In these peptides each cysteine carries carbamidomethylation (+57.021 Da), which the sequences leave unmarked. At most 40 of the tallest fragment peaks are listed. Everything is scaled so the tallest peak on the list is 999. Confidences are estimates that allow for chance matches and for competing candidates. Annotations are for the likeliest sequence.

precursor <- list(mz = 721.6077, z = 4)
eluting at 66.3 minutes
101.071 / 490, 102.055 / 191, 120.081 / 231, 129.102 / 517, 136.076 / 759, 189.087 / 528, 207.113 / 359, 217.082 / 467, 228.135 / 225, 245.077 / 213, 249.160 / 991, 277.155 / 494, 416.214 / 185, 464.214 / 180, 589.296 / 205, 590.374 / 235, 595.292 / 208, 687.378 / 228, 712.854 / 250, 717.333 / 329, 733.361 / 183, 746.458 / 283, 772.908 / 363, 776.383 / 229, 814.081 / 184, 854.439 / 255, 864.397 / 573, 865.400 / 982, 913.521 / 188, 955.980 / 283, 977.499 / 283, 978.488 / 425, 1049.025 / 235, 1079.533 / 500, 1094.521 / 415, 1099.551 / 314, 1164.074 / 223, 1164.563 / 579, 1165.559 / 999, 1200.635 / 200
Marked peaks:
y5 590.37
y7 +GV 746.46
y17^2 955.98
y18^2 +W 1049.03
y19^2 +T 1099.55
y19^3 733.36
y20^2 +E 1164.07
y20^3 776.38
y21^3 +I 814.08
b2 +SE 217.08
a2 189.09
internal-GGL 228.14
Imm-Q 101.07
Imm-E 102.06
Candidate sequences: {"SEGGLIETWNSQHPELQCAGVTVSKR": "highly likely, 90%"}
Calculated monoisotopic mass: 2882.3981 Da
Cleavages seen: 8 of 25
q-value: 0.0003
Precursor neutral mass: 2882.402 Da

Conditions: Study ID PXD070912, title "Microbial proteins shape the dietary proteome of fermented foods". Experimental condition: material: tempeh; extract: SDS lysate, S-Trap tryptic peptides. The peptides result from digestion with trypsin. Acquired on Orbitrap Exploris 480 with HCD.